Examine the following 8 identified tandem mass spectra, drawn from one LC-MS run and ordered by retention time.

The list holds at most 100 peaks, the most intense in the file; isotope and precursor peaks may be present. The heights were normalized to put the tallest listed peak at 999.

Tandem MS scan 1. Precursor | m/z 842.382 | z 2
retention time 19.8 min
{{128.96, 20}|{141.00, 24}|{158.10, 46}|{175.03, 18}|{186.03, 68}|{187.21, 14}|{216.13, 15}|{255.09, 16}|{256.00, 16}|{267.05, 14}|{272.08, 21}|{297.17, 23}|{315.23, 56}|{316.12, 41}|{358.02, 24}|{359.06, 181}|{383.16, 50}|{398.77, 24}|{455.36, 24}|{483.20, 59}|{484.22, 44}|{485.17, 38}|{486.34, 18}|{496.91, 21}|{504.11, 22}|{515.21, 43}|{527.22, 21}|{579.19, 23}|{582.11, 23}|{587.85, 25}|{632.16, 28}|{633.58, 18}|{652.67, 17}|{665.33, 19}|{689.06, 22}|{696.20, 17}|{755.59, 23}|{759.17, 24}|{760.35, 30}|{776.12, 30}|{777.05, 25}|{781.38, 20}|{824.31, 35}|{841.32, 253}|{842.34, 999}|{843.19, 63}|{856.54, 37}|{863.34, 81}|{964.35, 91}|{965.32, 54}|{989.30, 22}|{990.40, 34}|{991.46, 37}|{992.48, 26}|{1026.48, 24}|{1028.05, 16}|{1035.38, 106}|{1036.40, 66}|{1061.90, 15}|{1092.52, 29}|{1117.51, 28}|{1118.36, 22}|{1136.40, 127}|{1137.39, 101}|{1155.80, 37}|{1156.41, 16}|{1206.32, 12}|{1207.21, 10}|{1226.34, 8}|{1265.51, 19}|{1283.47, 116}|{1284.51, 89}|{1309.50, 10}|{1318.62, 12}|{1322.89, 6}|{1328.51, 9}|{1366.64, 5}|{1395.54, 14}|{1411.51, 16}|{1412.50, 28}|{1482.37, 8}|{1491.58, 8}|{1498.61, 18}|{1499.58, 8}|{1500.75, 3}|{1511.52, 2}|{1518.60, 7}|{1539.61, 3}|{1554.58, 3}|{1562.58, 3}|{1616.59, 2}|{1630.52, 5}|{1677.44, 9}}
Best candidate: NASQFTATSSNTDPSR (confidence 99%)
PTMs: none
What each peak is:
175.03: y1
359.06: y3
863.34: y8
964.35: y9
483.20: y9++
1035.38: y10
1136.40: y11
1283.47: y12
1411.51: y13
1498.61: y14
186.03: b2
759.17: y7-NH3
1265.51: y12-H2O
255.09: b3-H2O
256.00: b3-NH3
383.16: b4-H2O
632.16: b6-NH3
1491.58: b15-H2O
965.32: y9 M+1
1036.40: y10 M+1
1137.39: y11 M+1
1284.51: y12 M+1
1499.58: y14 M+1

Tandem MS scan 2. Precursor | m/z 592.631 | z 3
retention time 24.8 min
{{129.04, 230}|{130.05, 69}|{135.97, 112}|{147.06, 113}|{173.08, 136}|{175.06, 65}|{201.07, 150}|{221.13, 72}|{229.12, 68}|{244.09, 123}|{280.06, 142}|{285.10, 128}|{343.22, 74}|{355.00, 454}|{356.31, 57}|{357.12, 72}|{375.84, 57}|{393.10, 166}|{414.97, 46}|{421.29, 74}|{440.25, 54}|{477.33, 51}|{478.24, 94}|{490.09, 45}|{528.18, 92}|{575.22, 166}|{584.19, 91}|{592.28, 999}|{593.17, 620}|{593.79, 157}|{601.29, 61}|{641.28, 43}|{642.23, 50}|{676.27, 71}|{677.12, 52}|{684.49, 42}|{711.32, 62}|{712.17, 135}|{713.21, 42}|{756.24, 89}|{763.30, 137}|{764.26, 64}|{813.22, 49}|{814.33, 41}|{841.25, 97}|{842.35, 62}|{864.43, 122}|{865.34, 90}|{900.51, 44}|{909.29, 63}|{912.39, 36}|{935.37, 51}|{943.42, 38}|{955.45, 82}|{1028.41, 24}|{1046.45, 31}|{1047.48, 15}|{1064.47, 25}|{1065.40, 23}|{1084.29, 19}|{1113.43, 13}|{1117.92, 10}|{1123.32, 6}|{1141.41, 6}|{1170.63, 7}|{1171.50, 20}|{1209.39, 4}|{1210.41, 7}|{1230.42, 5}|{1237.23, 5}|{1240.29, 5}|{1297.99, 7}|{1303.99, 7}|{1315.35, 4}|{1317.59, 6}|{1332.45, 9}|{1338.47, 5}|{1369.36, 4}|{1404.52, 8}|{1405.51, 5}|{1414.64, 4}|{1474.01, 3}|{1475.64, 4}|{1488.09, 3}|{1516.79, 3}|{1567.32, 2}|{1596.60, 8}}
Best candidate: GREPSGQEATSTSDLLK (confidence 99%)
PTMs: none
What each peak is:
147.06: y1
575.22: y5
676.27: y6
763.30: y7
864.43: y8
935.37: y9
1064.47: y10
343.22: b3
440.25: b4
584.19: b6
712.17: b7
357.12: b7++
841.25: b8
421.29: b8++
912.39: b9
601.29: b12++
129.04: y1-H2O
1046.45: y10-H2O
713.21: b7 M+1
764.26: y7 M+1
842.35: b8 M+1
1047.48: y10-H2O M+1

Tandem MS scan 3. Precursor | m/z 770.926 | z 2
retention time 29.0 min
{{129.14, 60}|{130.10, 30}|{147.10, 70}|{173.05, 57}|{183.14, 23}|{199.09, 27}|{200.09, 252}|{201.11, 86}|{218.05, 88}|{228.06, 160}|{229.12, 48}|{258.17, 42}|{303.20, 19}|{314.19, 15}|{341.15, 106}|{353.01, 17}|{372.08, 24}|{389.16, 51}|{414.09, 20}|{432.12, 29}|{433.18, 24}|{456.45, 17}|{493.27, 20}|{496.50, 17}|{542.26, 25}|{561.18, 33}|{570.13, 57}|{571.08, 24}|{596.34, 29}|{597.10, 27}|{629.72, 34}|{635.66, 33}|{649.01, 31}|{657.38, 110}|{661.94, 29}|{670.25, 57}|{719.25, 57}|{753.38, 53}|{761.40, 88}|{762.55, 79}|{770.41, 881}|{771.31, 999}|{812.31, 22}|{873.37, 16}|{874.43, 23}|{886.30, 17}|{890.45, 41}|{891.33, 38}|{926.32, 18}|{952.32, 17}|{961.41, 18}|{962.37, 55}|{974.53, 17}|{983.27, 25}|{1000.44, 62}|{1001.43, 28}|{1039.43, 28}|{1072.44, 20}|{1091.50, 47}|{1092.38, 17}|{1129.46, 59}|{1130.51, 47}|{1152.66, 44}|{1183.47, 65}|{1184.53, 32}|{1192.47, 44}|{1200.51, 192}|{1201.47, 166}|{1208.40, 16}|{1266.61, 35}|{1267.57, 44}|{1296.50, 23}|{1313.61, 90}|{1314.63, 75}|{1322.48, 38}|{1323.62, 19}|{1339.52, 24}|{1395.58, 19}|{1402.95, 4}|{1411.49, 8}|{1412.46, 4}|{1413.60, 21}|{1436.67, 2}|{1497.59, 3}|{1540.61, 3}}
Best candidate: NLIAENERVINQK (confidence 99%)
PTMs: none
What each peak is:
147.10: y1
389.16: y3
886.30: y7
1000.44: y8
1129.46: y9
1200.51: y10
1313.61: y11
657.38: y11++
228.06: b2
341.15: b3
1039.43: b9
1152.66: b10
1266.61: b11
372.08: y3-NH3
1183.47: y10-NH3
200.09: a2
1001.43: y8 M+1
1130.51: y9 M+1
1184.53: y10-NH3 M+1
1201.47: y10 M+1
1314.63: y11 M+1

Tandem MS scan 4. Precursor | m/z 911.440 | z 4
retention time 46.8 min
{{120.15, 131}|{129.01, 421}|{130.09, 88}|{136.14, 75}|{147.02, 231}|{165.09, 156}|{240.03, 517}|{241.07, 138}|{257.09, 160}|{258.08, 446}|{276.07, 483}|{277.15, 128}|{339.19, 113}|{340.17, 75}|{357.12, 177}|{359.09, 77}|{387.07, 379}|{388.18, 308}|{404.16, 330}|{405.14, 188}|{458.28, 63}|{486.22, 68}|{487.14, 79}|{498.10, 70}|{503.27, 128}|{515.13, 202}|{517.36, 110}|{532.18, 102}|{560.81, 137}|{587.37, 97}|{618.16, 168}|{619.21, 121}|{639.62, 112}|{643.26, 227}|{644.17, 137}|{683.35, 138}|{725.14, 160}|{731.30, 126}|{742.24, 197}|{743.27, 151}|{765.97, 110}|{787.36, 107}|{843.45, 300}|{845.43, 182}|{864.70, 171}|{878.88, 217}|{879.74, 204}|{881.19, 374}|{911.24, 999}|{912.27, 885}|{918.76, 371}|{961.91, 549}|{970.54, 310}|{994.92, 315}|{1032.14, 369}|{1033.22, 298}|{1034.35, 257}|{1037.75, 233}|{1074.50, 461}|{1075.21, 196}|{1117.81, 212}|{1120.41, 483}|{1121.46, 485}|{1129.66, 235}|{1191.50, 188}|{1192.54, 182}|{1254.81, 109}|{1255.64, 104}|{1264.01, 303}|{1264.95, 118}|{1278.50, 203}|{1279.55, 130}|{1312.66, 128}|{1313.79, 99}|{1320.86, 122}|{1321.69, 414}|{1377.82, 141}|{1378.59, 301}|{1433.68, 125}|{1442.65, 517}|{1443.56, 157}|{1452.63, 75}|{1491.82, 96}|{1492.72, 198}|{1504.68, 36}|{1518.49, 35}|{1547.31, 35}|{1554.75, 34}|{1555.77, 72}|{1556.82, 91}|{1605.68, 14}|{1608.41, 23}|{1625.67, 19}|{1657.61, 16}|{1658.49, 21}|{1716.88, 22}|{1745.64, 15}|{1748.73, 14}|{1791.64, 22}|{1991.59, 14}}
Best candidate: EQFQQVELDSNQTRPSTTTSSSASSTNIDDLKK (confidence 99%)
PTMs: none
What each peak is:
147.02: y1
503.27: y4
618.16: y5
731.30: y6
845.43: y7
517.36: y9++
1120.41: y10
560.81: y10++
1191.50: y11
1278.50: y12
639.62: y12++
683.35: y13++
1452.63: y14
878.88: y17++
970.54: y19++
1264.01: y24++
1320.86: y25++
881.19: y25+++
1377.82: y26++
918.76: y26+++
1442.65: y27++
961.91: y27+++
1491.82: y28++
1555.77: y29++
1037.75: y29+++
258.08: b2
129.01: y1-H2O
257.09: y2-H2O
486.22: y4-NH3
240.03: b2-H2O
387.07: b3-H2O
515.13: b4-H2O
643.26: b5-H2O
742.24: b6-H2O
994.92: b17++ or y28+++
120.15: imm(F)
1279.55: y12 M+1

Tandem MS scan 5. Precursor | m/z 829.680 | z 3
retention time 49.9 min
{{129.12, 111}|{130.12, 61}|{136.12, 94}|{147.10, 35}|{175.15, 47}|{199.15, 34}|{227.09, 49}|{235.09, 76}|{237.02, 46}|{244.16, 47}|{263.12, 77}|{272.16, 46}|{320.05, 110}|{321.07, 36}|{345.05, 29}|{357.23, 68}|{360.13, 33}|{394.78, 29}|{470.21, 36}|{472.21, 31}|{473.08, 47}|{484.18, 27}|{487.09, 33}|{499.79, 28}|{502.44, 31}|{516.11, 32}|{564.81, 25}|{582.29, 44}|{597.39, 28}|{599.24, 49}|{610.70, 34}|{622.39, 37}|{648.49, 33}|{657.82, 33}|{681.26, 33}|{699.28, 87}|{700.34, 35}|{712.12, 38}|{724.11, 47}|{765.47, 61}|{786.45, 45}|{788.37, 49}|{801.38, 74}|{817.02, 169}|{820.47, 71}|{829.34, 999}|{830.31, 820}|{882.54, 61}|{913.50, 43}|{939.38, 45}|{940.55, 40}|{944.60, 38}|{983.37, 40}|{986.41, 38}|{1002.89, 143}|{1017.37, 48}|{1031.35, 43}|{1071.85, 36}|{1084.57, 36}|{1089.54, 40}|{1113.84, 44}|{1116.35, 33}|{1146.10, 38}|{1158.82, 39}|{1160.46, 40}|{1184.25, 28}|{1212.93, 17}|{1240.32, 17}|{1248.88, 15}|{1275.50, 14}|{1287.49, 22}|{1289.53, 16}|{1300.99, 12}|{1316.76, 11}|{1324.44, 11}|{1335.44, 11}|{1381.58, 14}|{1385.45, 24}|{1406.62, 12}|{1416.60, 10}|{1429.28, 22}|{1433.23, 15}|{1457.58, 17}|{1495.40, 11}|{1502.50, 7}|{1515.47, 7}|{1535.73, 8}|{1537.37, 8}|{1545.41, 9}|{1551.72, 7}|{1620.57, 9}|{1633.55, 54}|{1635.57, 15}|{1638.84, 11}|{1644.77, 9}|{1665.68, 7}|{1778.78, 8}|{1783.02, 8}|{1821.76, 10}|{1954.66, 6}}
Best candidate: DFGYGADEPEMDESSASPDSKPR (confidence 99%)
PTMs: none
Protein's organism: Xenopus laevis
What each peak is:
175.15: y1
272.16: y2
487.09: y4
244.16: y4++
699.28: y6
786.45: y7
944.60: y9
1031.35: y10
1160.46: y11
1275.50: y12
1406.62: y13
1535.73: y14
817.02: y15++
939.38: y17++
1002.89: y19++
1084.57: y20++
263.12: b2
320.05: b3
470.21: y4-NH3
681.26: y6-H2O
235.09: a2
136.12: imm(Y)
700.34: y6 M+1

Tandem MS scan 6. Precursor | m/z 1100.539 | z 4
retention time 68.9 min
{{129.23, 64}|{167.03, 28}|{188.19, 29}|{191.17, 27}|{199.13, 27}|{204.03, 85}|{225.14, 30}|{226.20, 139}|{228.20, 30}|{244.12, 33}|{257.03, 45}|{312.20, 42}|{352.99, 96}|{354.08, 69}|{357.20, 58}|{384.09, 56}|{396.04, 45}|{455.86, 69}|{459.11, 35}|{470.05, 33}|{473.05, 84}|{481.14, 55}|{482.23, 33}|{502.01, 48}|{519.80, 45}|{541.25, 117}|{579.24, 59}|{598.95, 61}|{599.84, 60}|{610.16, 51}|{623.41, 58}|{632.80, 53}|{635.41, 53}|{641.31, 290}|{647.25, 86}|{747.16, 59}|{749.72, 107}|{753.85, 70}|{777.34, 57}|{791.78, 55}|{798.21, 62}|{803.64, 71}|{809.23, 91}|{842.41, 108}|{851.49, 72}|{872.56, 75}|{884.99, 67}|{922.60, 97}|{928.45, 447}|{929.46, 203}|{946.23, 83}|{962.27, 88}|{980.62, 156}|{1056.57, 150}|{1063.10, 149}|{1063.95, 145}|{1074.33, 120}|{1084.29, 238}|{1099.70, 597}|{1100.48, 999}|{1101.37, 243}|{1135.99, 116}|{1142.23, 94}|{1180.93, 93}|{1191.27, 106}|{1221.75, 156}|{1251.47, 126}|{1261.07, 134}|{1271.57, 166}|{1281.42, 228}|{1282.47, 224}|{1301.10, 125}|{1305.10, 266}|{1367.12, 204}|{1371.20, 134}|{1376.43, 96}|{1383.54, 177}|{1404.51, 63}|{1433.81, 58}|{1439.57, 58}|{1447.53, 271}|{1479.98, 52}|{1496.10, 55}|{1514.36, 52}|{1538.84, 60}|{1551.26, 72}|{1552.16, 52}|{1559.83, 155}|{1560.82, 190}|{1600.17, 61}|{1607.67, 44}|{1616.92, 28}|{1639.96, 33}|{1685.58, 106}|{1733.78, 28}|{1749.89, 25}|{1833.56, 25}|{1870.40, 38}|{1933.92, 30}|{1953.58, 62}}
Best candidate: [-17.0265]-QLQQEQAYLMSLQHDHRPQQPPQQPQPQQPALSQQER (confidence 90%)
PTMs: cyclisation to pyroglutamate on the N-terminus
What each peak is:
647.25: y5
928.45: y8
1056.57: y9
1281.42: y11
641.31: y11++
753.85: y13++
225.14: b2
352.99: b3
481.14: b4
610.16: b5
809.23: b7
1933.92: b16
1383.54: b23++
922.60: b23+++
1447.53: b24++
1496.10: b25++
1559.83: b26++
1616.92: y14-H2O
929.46: y8 M+1
1282.47: y11 M+1

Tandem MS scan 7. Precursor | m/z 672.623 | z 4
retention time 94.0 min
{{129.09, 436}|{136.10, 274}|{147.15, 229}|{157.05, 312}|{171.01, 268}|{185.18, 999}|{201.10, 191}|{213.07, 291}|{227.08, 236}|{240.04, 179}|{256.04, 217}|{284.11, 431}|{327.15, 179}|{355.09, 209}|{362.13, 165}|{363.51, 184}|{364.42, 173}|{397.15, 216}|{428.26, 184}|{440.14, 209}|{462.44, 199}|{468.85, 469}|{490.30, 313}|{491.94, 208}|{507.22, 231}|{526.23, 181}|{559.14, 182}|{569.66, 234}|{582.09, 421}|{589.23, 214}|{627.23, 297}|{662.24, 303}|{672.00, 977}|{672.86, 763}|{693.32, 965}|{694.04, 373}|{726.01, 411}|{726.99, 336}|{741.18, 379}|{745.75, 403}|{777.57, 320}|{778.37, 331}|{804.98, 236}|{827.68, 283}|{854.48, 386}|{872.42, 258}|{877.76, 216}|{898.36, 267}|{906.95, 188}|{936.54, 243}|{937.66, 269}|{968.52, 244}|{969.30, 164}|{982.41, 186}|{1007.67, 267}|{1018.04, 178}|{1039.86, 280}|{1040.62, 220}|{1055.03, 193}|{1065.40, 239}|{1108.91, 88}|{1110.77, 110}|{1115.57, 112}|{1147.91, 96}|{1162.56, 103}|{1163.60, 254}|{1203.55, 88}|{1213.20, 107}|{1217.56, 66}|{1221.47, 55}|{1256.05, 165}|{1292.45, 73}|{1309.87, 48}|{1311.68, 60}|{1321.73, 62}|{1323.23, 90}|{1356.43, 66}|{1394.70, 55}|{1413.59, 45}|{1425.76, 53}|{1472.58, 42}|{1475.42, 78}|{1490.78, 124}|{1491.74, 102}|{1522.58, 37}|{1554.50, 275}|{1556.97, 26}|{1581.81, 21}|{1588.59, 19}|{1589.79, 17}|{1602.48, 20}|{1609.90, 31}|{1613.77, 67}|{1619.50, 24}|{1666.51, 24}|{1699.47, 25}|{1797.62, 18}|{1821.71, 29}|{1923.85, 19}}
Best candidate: AIVLAAAPGEKLPM[+15.9949]FPEPLHVFAPR (confidence 99%)
PTMs: oxidation on M14
What each peak is:
490.30: y4
589.23: y5
936.54: y8
468.85: y8++
1065.40: y9
1162.56: y10
582.09: y10++
1309.87: y11
777.57: y13++
898.36: y15++
1923.85: y16
1039.86: y18++
693.32: y18+++
1110.77: y20++
741.18: y20+++
185.18: b2
284.11: b3
397.15: b4
256.04: a3
157.05: a2 or y1-H2O

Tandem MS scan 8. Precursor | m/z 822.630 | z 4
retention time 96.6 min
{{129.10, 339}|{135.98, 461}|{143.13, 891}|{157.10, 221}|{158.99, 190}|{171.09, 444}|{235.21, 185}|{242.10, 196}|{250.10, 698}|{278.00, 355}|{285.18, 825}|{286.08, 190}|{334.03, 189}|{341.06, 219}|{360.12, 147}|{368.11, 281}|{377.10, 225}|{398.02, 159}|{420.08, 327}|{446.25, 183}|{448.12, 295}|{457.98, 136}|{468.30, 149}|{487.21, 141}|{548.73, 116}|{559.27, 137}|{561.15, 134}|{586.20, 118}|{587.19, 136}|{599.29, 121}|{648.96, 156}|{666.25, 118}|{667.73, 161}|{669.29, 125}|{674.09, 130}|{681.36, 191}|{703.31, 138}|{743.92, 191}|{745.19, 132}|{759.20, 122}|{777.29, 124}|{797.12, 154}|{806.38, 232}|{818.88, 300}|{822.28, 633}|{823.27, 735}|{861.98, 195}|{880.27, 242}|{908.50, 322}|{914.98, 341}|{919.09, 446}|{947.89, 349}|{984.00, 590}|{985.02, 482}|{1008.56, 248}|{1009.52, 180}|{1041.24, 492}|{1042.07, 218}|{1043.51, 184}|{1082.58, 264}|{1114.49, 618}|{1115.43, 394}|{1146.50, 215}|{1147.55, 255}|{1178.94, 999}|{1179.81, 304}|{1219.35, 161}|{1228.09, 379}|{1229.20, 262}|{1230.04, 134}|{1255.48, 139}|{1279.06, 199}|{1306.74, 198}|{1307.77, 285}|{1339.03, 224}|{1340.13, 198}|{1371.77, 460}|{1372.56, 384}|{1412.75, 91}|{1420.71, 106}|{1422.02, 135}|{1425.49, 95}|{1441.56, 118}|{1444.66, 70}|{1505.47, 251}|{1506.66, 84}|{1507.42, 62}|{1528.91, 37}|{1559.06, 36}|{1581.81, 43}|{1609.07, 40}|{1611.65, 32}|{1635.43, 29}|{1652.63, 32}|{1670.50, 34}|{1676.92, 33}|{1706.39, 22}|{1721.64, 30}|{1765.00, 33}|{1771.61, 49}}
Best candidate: AVNYVGAGTVEFIMDSKHNFYFMEM[+15.9949]NTR (confidence 95%)
PTMs: oxidation on M25
What each peak is:
666.25: y5
797.12: y6
1505.47: y11
984.00: y15++
1114.49: y17++
1178.94: y18++
1228.09: y19++
1279.06: y20++
1420.71: y24++
947.89: y24+++
1559.06: y26++
1609.07: y27++
171.09: b2
285.18: b3
448.12: b4
157.10: y1-H2O
586.20: b6-H2O
587.19: b6-NH3
1043.51: b11-H2O
1765.00: b17-H2O
1008.56: b19-H2O++
143.13: a2
135.98: imm(Y)

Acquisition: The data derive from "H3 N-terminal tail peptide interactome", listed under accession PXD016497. Source organism: Xenopus laevis. Recorded for this sample: material: egg extract; extract: biotinylated H3.3 N-terminal tail peptide pull-down, streptavidin beads. Cleaved with trypsin. Spectra were acquired by HCD fragmentation; the instrument was Orbitrap Fusion. The fragment scans are low resolution (about ±0.5 m/z).